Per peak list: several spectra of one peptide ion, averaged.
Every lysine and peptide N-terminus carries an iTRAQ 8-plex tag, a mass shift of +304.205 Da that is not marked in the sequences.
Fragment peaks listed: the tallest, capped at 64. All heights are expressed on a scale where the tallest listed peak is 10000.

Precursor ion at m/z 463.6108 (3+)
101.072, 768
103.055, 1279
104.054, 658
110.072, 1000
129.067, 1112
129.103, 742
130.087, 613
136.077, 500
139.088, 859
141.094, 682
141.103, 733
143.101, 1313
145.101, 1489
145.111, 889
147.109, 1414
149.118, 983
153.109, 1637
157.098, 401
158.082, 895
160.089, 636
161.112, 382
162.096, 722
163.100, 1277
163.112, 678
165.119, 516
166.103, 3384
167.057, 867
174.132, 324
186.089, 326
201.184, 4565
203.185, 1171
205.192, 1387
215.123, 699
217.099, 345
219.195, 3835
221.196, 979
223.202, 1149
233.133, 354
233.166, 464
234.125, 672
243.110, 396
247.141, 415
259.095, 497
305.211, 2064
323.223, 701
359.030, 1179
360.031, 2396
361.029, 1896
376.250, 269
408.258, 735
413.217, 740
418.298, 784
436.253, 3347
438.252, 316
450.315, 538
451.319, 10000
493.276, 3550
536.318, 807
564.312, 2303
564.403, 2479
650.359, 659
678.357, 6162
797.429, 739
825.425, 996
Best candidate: MGANFLK - secure, 99%
Monoisotopic mass: 1387.8107 Da; Bond coverage: 6 of 6; Protein match: Elongation factor G (fusA, P0A6M8); Location: 147-153; Taxon: Escherichia coli
Assignments:
451.319,y1
564.403,y2
436.253,b1
493.276,b2
564.312,b3
678.357,b4
825.425,b5
408.258,a1
536.318,a3
650.359,a4
797.429,a5
243.110,internal GAN
104.054,Imm-M
305.211,whole tag

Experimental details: Taxonomy: Escherichia coli. Fragmentation technique: HCD.